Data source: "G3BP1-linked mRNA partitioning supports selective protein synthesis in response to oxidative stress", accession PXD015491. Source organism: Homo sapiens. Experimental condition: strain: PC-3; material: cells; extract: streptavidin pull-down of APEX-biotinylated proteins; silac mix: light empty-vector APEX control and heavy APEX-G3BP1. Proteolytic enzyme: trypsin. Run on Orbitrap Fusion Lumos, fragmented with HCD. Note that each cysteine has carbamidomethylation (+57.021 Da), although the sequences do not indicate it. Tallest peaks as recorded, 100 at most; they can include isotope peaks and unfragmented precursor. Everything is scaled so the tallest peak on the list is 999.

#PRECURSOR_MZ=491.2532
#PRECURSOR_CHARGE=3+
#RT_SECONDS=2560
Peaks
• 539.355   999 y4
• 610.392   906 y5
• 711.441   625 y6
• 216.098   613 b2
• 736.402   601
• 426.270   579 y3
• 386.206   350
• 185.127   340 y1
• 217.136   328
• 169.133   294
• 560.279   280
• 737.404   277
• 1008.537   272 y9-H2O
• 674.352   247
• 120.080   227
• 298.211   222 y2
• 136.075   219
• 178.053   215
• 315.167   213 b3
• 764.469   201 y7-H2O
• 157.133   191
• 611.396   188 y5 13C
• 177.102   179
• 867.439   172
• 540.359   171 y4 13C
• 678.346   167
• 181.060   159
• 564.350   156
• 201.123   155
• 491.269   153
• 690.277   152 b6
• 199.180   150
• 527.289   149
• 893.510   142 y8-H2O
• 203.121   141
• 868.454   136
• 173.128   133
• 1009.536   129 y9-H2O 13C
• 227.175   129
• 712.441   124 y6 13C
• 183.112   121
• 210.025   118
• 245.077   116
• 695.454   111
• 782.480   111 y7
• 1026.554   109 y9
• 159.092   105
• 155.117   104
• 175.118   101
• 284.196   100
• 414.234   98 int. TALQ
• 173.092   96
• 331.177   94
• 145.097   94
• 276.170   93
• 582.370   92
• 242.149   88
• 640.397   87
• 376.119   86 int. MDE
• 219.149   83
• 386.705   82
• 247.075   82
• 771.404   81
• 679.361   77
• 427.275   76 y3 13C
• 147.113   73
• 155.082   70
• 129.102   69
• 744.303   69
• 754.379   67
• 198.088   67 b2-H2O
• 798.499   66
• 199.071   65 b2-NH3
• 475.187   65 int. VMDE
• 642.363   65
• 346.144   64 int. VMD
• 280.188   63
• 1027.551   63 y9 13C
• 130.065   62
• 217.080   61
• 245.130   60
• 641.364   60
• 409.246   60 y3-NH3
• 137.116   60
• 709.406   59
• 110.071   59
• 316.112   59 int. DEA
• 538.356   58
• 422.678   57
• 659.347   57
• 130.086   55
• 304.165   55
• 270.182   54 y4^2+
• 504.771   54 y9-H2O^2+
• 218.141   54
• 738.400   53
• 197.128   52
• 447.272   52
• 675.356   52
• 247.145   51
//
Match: SQVMDEATALQLR(+10.01) [0.99]
Modified residues: a heavy SILAC label on R13 | Calculated mass: 1470.7376 Da | Precursor mass error: +0.1 ppm | Protein: Plectin (PLEC, Q15149) | Location: 4037-4049 | Organism: Homo sapiens | Neutral mass: 1470.738 Da | Order not fixed by the main ion series: S1-Q2, D5-E6